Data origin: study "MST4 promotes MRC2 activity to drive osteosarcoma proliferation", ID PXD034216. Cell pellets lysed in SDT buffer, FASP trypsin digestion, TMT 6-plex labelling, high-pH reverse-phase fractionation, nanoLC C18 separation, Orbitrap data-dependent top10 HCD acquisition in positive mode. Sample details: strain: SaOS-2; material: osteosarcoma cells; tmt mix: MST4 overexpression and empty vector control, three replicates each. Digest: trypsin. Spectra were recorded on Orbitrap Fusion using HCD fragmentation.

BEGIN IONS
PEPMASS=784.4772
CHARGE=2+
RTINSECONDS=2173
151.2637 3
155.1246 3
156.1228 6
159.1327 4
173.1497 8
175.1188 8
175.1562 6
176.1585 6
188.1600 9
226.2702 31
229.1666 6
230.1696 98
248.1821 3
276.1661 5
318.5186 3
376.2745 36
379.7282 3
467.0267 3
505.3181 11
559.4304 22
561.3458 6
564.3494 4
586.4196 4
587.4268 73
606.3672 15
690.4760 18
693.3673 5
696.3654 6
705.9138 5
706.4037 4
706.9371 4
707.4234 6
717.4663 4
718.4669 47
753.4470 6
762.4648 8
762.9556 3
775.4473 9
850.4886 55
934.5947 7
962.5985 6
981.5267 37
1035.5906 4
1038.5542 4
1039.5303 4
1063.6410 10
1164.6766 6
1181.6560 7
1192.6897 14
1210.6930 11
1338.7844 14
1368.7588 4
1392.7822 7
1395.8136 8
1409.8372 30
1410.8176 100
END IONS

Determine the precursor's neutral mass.
1566.940 Da, from (m/z − 1.00728) × 2.

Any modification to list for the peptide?
Yes, the peptide carries a TMT 6/10/11-plex tag on the N-terminus, a TMT 6/10/11-plex tag on K1 and a TMT 6/10/11-plex tag on K7.

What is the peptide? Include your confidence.
1. [TMT6plex]-K[TMT6plex]MPFTEK[TMT6plex] - 99%

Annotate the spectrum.
- 376.27: y1
- 505.32: y2
- 606.37: y3
- 753.45: y4
- 850.49: y5
- 981.53: y6
- 587.43: b1
- 718.47: b2
- 962.60: b4
- 1063.64: b5
- 1192.69: b6
- 559.43: a1
- 690.48: a2
- 934.59: a4
- 230.17: intact tag

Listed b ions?
b1, b2, b4, b5 and b6.

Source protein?
X-ray repair cross-complementing protein 6 (XRCC6, P12956), residues 445 to 451.

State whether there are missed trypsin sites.
Missed after K1; count 1.

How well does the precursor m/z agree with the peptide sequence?
The error is -0.9 ppm relative to the theoretical m/z of 784.4779.